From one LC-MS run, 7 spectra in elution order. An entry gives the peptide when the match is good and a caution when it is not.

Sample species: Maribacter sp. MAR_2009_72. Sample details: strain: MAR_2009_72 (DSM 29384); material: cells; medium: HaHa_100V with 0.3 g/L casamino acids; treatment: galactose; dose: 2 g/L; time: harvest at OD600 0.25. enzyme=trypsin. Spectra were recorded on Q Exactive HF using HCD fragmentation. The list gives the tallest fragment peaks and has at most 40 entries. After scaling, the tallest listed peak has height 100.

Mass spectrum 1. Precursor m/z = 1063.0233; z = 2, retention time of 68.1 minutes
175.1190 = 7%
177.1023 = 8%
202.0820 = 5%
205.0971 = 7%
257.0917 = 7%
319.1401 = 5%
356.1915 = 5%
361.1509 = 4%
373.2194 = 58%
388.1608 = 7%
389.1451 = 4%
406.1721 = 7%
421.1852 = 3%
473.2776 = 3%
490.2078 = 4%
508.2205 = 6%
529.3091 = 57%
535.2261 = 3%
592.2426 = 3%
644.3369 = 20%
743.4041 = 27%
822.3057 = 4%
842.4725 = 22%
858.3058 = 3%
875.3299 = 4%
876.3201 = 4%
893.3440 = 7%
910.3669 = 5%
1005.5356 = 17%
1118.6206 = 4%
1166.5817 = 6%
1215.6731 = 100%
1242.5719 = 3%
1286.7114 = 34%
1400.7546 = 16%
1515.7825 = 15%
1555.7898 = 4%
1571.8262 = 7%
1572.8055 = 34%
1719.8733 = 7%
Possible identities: {"GFNSFGN[Deamidated]NAPLYVVDGVPTR": 0.98}
Mods: deamidation on N7
Mass error: +2.1 ppm
Protein: TonB-dependent receptor (V1I91_14010, A0ABU7IW86)
Position in protein: 196-215
Measured neutral mass: 2124.032 Da
Assignments:
175.1190 = 7% (y1)
177.1023 = 8% (a2)
202.0820 = 5% (internal-NS)
205.0971 = 7% (b2)
257.0917 = 7% (?)
319.1401 = 5% (b3)
356.1915 = 5% (y3-NH3)
361.1509 = 4% (?)
373.2194 = 58% (y3)
388.1608 = 7% (b4-H2O)
389.1451 = 4% (b4-NH3)
406.1721 = 7% (b4)
421.1852 = 3% (?)
473.2776 = 3% (internal-PLYV)
490.2078 = 4% (?)
508.2205 = 6% (?)
529.3091 = 57% (y5)
535.2261 = 3% (b5-H2O)
592.2426 = 3% (?)
644.3369 = 20% (y6)
743.4041 = 27% (y7)
822.3057 = 4% (b8-NH3)
842.4725 = 22% (y8)
858.3058 = 3% (?)
875.3299 = 4% (?)
876.3201 = 4% (?)
893.3440 = 7% (b9-NH3)
910.3669 = 5% (b9)
1005.5356 = 17% (y9)
1118.6206 = 4% (y10)
1166.5817 = 6% (?)
1215.6731 = 100% (y11)
1242.5719 = 3% (?)
1286.7114 = 34% (y12)
1400.7546 = 16% (y13)
1515.7825 = 15% (y14)
1555.7898 = 4% (?)
1571.8262 = 7% (?)
1572.8055 = 34% (y15)
1719.8733 = 7% (y16)

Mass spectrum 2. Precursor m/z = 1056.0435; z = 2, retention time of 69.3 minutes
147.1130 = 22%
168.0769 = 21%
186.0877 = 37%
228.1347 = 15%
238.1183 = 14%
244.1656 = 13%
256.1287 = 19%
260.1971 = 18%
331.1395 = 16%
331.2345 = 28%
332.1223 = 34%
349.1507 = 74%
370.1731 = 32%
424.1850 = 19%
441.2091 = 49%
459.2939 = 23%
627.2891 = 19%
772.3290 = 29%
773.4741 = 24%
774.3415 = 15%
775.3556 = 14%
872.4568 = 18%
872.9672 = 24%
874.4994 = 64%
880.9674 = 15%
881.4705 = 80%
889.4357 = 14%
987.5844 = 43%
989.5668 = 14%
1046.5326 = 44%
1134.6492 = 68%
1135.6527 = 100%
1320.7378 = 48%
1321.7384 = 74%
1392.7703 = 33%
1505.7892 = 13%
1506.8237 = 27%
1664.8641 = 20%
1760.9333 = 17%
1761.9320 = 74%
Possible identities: {"QGYPGTNAWFITSNLQALK isolated at M+2": 0.65, "QGYPGTN[Deamidated]AWFITSNLQALK isolated at M+1": 0.30}
Measured neutral mass: 2110.072 Da (M+2 peak)
Assignments, assuming the first:
147.1130 = 22% (y1)
168.0769 = 21% (b2-H2O)
186.0877 = 37% (b2)
228.1347 = 15% (internal-NL)
238.1183 = 14% (internal-PGT-H2O)
244.1656 = 13% (?)
256.1287 = 19% (internal-PGT)
260.1971 = 18% (y2)
331.1395 = 16% (b3-H2O)
331.2345 = 28% (y3)
332.1223 = 34% (b3-NH3)
349.1507 = 74% (b3)
370.1731 = 32% (internal-PGTN)
424.1850 = 19% (?)
441.2091 = 49% (internal-PGTNA)
459.2939 = 23% (y4)
627.2891 = 19% (internal-PGTNAW)
772.3290 = 29% (b8-NH3)
773.4741 = 24% (?)
774.3415 = 15% (?)
775.3556 = 14% (?)
872.4568 = 18% (y16-NH3 2+)
872.9672 = 24% (?)
874.4994 = 64% (y8)
880.9674 = 15% (y16 2+)
881.4705 = 80% (y16 2+ 13C)
889.4357 = 14% (?)
987.5844 = 43% (y9)
989.5668 = 14% (?)
1046.5326 = 44% (precursor-NH3 2+)
1134.6492 = 68% (y10)
1135.6527 = 100% (y10 13C)
1320.7378 = 48% (y11)
1321.7384 = 74% (y11 13C)
1392.7703 = 33% (?)
1505.7892 = 13% (?)
1506.8237 = 27% (?)
1664.8641 = 20% (?)
1760.9333 = 17% (y16)
1761.9320 = 74% (y16 13C)

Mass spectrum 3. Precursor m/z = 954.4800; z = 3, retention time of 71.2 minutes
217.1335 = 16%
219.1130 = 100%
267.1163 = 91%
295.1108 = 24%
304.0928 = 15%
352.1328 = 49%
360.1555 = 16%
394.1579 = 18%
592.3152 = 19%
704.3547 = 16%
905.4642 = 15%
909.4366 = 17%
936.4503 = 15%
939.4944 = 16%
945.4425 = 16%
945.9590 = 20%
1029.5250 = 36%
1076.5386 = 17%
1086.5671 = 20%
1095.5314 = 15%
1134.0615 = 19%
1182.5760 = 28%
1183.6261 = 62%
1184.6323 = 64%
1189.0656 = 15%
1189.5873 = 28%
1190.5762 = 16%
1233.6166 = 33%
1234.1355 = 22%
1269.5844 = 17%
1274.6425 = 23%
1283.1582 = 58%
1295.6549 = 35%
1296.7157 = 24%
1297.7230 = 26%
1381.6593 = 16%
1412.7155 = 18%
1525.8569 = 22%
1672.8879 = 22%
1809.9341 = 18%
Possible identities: {"YMGLQDEN[Deamidated]VHFLDLPFYETGTIKK isolated at M+2": 0.80, "YMGLQDENVHFLDLPFYETGTIKK isolated at M+3": 0.05}
Measured neutral mass: 2860.418 Da (M+2 peak)
Assignments, assuming the first:
217.1335 = 16% (?)
219.1130 = 100% (?)
267.1163 = 91% (a2)
295.1108 = 24% (b2)
304.0928 = 15% (?)
352.1328 = 49% (b3)
360.1555 = 16% (?)
394.1579 = 18% (internal-YET)
592.3152 = 19% (y10 2+)
704.3547 = 16% (?)
905.4642 = 15% (?)
909.4366 = 17% (?)
936.4503 = 15% (?)
939.4944 = 16% (?)
945.4425 = 16% (?)
945.9590 = 20% (?)
1029.5250 = 36% (?)
1076.5386 = 17% (y18 2+)
1086.5671 = 20% (y9)
1095.5314 = 15% (?)
1134.0615 = 19% (y19 2+)
1182.5760 = 28% (?)
1183.6261 = 62% (y10)
1184.6323 = 64% (y10 13C)
1189.0656 = 15% (y20-H2O 2+)
1189.5873 = 28% (y20-NH3 2+)
1190.5762 = 16% (?)
1233.6166 = 33% (?)
1234.1355 = 22% (?)
1269.5844 = 17% (?)
1274.6425 = 23% (y22-NH3 2+)
1283.1582 = 58% (y22 2+)
1295.6549 = 35% (?)
1296.7157 = 24% (y11)
1297.7230 = 26% (y11 13C)
1381.6593 = 16% (?)
1412.7155 = 18% (?)
1525.8569 = 22% (?)
1672.8879 = 22% (?)
1809.9341 = 18% (?)

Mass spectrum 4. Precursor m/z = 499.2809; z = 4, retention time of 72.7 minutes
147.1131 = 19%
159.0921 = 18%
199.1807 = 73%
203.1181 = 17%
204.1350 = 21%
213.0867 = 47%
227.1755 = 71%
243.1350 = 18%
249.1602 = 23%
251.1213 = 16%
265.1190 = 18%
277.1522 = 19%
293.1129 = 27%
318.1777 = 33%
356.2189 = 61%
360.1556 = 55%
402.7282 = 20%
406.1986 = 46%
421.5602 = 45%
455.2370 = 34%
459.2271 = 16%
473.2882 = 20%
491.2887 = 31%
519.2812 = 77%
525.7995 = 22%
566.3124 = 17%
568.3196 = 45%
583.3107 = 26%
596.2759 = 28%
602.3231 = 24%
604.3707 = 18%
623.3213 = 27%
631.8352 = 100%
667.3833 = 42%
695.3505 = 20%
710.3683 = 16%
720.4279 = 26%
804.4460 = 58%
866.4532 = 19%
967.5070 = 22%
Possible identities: {"LLEYIVPDFVHVLHNGK isolated at M+1": 0.99}
Mods: none
Measured neutral mass: 1993.094 Da (M+1 peak)
Assignments:
147.1131 = 19% (y1)
159.0921 = 18% (?)
199.1807 = 73% (a2)
203.1181 = 17% (?)
204.1350 = 21% (y2)
213.0867 = 47% (internal-PD)
227.1755 = 71% (b2)
243.1350 = 18% (internal-LE)
249.1602 = 23% (?)
251.1213 = 16% (?)
265.1190 = 18% (internal-EY-CO)
277.1522 = 19% (?)
293.1129 = 27% (internal-EY)
318.1777 = 33% (y3)
356.2189 = 61% (b3)
360.1556 = 55% (internal-PDF)
402.7282 = 20% (y7 2+)
406.1986 = 46% (internal-LEY)
421.5602 = 45% (y11 3+)
455.2370 = 34% (y4)
459.2271 = 16% (internal-VPDF)
473.2882 = 20% (?)
491.2887 = 31% (a4)
519.2812 = 77% (b4)
525.7995 = 22% (y9 2+)
566.3124 = 17% (?)
568.3196 = 45% (y5)
583.3107 = 26% (y10 2+)
596.2759 = 28% (?)
602.3231 = 24% (?)
604.3707 = 18% (?)
623.3213 = 27% (y11-NH3 2+)
631.8352 = 100% (y11 2+)
667.3833 = 42% (y6)
695.3505 = 20% (internal-PDFVHV)
710.3683 = 16% (?)
720.4279 = 26% (?)
804.4460 = 58% (y7)
866.4532 = 19% (?)
967.5070 = 22% (?)

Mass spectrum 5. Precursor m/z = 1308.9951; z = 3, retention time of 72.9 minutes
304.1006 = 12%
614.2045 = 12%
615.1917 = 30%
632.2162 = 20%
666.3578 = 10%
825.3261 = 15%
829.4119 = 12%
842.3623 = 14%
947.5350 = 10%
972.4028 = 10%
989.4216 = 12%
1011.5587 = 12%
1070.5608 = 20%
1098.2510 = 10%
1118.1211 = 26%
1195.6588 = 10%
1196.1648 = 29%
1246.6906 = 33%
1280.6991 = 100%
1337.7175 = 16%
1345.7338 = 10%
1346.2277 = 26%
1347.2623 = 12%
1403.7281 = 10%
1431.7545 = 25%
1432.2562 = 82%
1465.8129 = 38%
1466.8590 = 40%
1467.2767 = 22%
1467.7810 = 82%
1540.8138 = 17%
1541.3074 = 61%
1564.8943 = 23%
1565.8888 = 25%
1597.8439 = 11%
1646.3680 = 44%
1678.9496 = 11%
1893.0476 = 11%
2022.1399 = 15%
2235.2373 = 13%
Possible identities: {"TDADDNPIFAGDQATGVNVQ[Deamidated]SGAIVGKPIGALYGTSFVR isolated at M+2": 0.45, "TDADDNPIFAGDQATGVN[Deamidated]VQSGAIVGKPIGALYGTSFVR isolated at M+2": 0.40}
Measured neutral mass: 3923.963 Da (M+2 peak)
Assignments, assuming the first:
304.1006 = 12% (?)
614.2045 = 12% (b6-H2O)
615.1917 = 30% (b6-NH3)
632.2162 = 20% (b6)
666.3578 = 10% (y6)
825.3261 = 15% (b8-NH3)
829.4119 = 12% (y7)
842.3623 = 14% (b8)
947.5350 = 10% (?)
972.4028 = 10% (b9-NH3)
989.4216 = 12% (b9)
1011.5587 = 12% (y20 2+)
1070.5608 = 20% (y10)
1098.2510 = 10% (?)
1118.1211 = 26% (y22 2+)
1195.6588 = 10% (?)
1196.1648 = 29% (y24 2+)
1246.6906 = 33% (y25 2+)
1280.6991 = 100% (y12)
1337.7175 = 16% (y27-NH3 2+)
1345.7338 = 10% (?)
1346.2277 = 26% (y27 2+)
1347.2623 = 12% (?)
1403.7281 = 10% (y28 2+)
1431.7545 = 25% (?)
1432.2562 = 82% (y29 2+)
1465.8129 = 38% (y14)
1466.8590 = 40% (?)
1467.2767 = 22% (?)
1467.7810 = 82% (y30 2+)
1540.8138 = 17% (?)
1541.3074 = 61% (y31 2+)
1564.8943 = 23% (y15)
1565.8888 = 25% (y15 13C)
1597.8439 = 11% (y32 2+)
1646.3680 = 44% (y33 2+)
1678.9496 = 11% (?)
1893.0476 = 11% (y19)
2022.1399 = 15% (y20)
2235.2373 = 13% (y22)

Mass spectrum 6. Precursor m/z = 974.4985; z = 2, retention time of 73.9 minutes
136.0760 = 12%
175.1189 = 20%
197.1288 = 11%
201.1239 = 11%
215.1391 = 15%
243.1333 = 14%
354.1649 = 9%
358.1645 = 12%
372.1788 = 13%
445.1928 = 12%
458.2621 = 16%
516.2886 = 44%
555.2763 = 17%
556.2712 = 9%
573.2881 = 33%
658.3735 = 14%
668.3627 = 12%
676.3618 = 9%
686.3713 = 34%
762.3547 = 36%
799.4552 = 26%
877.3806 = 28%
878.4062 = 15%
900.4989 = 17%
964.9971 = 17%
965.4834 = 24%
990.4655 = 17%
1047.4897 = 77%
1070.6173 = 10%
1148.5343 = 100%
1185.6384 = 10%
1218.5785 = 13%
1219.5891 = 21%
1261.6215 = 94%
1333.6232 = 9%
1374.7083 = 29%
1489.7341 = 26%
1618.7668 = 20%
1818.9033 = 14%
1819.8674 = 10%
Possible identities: {"KSIEDILTGLDMDNGAVR isolated at M+1": 0.99}
Mods: none
Measured neutral mass: 1946.982 Da (M+1 peak)
Assignments:
136.0760 = 12% (?)
175.1189 = 20% (y1)
197.1288 = 11% (internal-LT-H2O)
201.1239 = 11% (internal-SI)
215.1391 = 15% (internal-LT)
243.1333 = 14% (internal-IE)
354.1649 = 9% (?)
358.1645 = 12% (?)
372.1788 = 13% (?)
445.1928 = 12% (internal-SIED)
458.2621 = 16% (b4)
516.2886 = 44% (y5)
555.2763 = 17% (b5-H2O)
556.2712 = 9% (?)
573.2881 = 33% (b5)
658.3735 = 14% (a6)
668.3627 = 12% (b6-H2O)
676.3618 = 9% (?)
686.3713 = 34% (b6)
762.3547 = 36% (y7)
799.4552 = 26% (b7)
877.3806 = 28% (y8)
878.4062 = 15% (?)
900.4989 = 17% (b8)
964.9971 = 17% (precursor-H2O 2+)
965.4834 = 24% (precursor-NH3 2+)
990.4655 = 17% (y9)
1047.4897 = 77% (y10)
1070.6173 = 10% (b10)
1148.5343 = 100% (y11)
1185.6384 = 10% (b11)
1218.5785 = 13% (?)
1219.5891 = 21% (?)
1261.6215 = 94% (y12)
1333.6232 = 9% (?)
1374.7083 = 29% (y13)
1489.7341 = 26% (y14)
1618.7668 = 20% (y15)
1818.9033 = 14% (y17)
1819.8674 = 10% (?)

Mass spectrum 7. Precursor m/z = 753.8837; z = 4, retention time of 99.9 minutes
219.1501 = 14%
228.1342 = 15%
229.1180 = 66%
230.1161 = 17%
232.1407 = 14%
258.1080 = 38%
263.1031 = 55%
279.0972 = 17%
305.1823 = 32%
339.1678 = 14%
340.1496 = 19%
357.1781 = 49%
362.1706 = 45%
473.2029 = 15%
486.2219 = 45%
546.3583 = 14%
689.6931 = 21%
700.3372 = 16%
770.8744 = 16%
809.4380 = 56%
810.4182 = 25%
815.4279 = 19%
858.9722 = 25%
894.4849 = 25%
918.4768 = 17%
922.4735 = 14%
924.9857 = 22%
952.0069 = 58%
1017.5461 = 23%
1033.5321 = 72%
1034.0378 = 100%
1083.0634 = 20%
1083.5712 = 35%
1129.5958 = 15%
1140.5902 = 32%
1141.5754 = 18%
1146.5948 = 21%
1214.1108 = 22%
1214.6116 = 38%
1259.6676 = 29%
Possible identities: {"DLQEVFDVYDAVTEKIEVENEKITGK isolated at M+1": 0.99}
Mods: none
Measured neutral mass: 3011.506 Da (M+1 peak)
Assignments:
219.1501 = 14% (?)
228.1342 = 15% (?)
229.1180 = 66% (b2)
230.1161 = 17% (?)
232.1407 = 14% (?)
258.1080 = 38% (internal-QE)
263.1031 = 55% (internal-FD)
279.0972 = 17% (internal-YD)
305.1823 = 32% (y3)
339.1678 = 14% (b3-H2O)
340.1496 = 19% (b3-NH3)
357.1781 = 49% (b3)
362.1706 = 45% (internal-VFD)
473.2029 = 15% (?)
486.2219 = 45% (b4)
546.3583 = 14% (y5)
689.6931 = 21% (?)
700.3372 = 16% (?)
770.8744 = 16% (?)
809.4380 = 56% (y14 2+)
810.4182 = 25% (?)
815.4279 = 19% (?)
858.9722 = 25% (y15 2+)
894.4849 = 25% (y16 2+)
918.4768 = 17% (y8)
922.4735 = 14% (?)
924.9857 = 22% (?)
952.0069 = 58% (y17 2+)
1017.5461 = 23% (y9)
1033.5321 = 72% (y18 2+)
1034.0378 = 100% (y18 2+ 13C)
1083.0634 = 20% (y19 2+)
1083.5712 = 35% (y19 2+ 13C)
1129.5958 = 15% (?)
1140.5902 = 32% (y20 2+)
1141.5754 = 18% (?)
1146.5948 = 21% (y10)
1214.1108 = 22% (y21 2+)
1214.6116 = 38% (y21 2+ 13C)
1259.6676 = 29% (y11)